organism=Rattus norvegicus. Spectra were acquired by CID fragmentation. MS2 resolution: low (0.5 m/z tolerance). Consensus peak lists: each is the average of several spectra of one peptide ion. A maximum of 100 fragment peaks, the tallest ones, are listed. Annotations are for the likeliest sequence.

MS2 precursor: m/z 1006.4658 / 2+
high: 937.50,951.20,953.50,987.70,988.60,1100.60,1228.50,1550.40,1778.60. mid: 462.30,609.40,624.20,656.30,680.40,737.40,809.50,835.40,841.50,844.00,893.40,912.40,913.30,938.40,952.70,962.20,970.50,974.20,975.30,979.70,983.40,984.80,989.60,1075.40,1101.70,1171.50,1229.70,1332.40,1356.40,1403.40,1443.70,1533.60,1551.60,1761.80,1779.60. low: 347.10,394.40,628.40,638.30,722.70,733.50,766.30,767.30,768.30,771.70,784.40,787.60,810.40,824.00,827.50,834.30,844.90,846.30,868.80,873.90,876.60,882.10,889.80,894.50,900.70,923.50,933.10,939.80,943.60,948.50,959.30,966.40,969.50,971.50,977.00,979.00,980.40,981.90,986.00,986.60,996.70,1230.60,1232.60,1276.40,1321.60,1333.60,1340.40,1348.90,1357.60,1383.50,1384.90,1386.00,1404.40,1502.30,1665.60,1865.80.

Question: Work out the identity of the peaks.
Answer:
347.10: y3 +ISK
462.30: y4 +D
609.40: y5 +F
680.40: y6 +A
809.50: y7 +E
937.50: y8 +Q
1100.60: y9 +Y
1171.50: y10 +A
1228.50: y11 +G
1356.40: y12 +Q
1443.70: y13 +S
722.70: y13++
844.00: y15++ +EN
900.70: y16++ +I
951.20: y17++ +T
656.30: b6
784.40: b7 +Q
841.50: b8 +G
912.40: b9 +A
1075.40: b10 +Y
1332.40: b12 +QE
1665.60: b15 +AFD
1778.60: b16 +I
1865.80: b17 +S
638.30: b6-H2O
766.30: b7-H2O
1533.60: b14-NH3
1761.80: b16-NH3
628.40: a6
810.40: y7 iso1
913.30: b9 iso1
938.40: y8 iso1
1101.70: y9 iso1
1229.70: y11 iso1
1333.60: b12 iso1
1357.60: y12 iso1
1779.60: b16 iso1

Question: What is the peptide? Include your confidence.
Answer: Q[Gln->pyro-Glu]TIENSQGAYQEAFDISK
Certainty: 0.99